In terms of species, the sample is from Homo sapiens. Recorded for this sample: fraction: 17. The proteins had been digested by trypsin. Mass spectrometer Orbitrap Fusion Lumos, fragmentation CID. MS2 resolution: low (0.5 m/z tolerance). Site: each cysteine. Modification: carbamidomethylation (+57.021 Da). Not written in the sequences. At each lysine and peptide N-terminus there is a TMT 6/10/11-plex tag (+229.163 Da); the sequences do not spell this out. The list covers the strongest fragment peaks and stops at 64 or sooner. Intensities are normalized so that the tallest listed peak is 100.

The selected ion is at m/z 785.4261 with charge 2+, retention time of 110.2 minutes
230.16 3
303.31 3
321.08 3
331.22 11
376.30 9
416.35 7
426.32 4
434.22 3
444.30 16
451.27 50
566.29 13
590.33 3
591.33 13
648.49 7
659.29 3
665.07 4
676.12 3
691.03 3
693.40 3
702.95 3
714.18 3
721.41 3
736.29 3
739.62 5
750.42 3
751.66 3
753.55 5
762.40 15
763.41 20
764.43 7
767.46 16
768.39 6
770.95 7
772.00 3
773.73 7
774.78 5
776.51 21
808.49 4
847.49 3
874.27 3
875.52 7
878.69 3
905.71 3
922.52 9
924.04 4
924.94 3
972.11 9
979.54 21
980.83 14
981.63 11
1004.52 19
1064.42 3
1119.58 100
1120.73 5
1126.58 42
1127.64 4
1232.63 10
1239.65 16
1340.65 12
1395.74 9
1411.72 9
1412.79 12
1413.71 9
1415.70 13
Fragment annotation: y3 +IYR (451.27), y4 +D (566.29), y6 +IE (808.49), y7 +N (922.52), y8 +G (979.54), y9 +F (1126.58), y10 +I (1239.65), b1 +T (331.22), b2 +I (444.30), b3 +F (591.33), b4 +G (648.49), b5 +N (762.40), b6 +I (875.52), b7 +E (1004.52), b8 +D (1119.58), b9 +I (1232.63), b10 +Y (1395.74), y2-NH3 (321.08), y3-NH3 (434.22), b2-H2O (426.32), a1 (303.31), a2 (416.35), a6 (847.49), parent-H2O++ (776.51), b8 iso1 (1120.73), y9 iso1 (1127.64)
Candidate peptides:
- TIFGNIEDIYR | secure
PTMs: only the fixed ones | Molecular formula: C69[13C]4H113N16[15N]O21 | Share of listed intensity explained: 63% | Cleavages seen: 10 of 10 | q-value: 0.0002 | From protein: Rho guanine nucleotide exchange factor 4 (ARHGEF4, Q9NR80) | Protein's organism: Homo sapiens | Observed mass: 1568.838 Da